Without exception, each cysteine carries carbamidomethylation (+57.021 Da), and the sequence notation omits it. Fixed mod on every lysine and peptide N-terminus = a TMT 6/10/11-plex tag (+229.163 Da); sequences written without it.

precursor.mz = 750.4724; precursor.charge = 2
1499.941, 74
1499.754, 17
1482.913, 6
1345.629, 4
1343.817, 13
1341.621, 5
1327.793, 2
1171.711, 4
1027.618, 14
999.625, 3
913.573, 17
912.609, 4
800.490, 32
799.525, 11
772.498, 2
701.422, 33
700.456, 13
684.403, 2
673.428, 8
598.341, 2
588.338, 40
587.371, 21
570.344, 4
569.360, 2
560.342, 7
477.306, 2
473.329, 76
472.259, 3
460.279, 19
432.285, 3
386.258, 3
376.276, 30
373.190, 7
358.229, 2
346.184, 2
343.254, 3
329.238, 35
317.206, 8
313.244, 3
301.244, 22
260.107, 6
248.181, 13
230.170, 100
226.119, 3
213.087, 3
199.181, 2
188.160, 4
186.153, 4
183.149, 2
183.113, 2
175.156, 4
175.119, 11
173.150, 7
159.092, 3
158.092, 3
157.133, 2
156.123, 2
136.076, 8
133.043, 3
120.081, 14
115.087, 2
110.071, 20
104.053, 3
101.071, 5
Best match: VMQIVINPK
Est. probability: 0.99
Alternatives: -
PTMs: only the fixed ones | Share of listed intensity explained: 76% | Bonds covered: 8 of 8 | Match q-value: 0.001 | Protein match: Coatomer subunit beta' (COPB2, P35606) | Position in protein: 145-153 | Protein's organism: Homo sapiens | Observed mass: 1498.930 Da | Cleavage: one end was not made by the enzyme
Annotation:
  101.071 immonium Q
  104.053 immonium M
  230.170 cleaved tag
  260.107 MQ internal
  301.244 a1
  329.238 b1
  373.190 MQI internal
  376.276 y1
  432.285 a2
  460.279 b2
  472.259 MQIV internal
  473.329 y2
  560.342 a3
  569.360 y3-H2O
  570.344 y3-NH3
  587.371 y3
  588.338 b3
  673.428 a4
  700.456 y4
  701.422 b4
  772.498 a5
  799.525 y5
  800.490 b5
  912.609 y6
  913.573 b6
  999.625 a7
  1027.618 b7
  1171.711 y8
  1499.941 precursor

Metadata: Sample species: Homo sapiens. The peptides result from digestion with trypsin. Note that the instrument was Q Exactive HF-X. Fragment m/z values are singly charged equivalents where a charge could be assigned, and as recorded otherwise.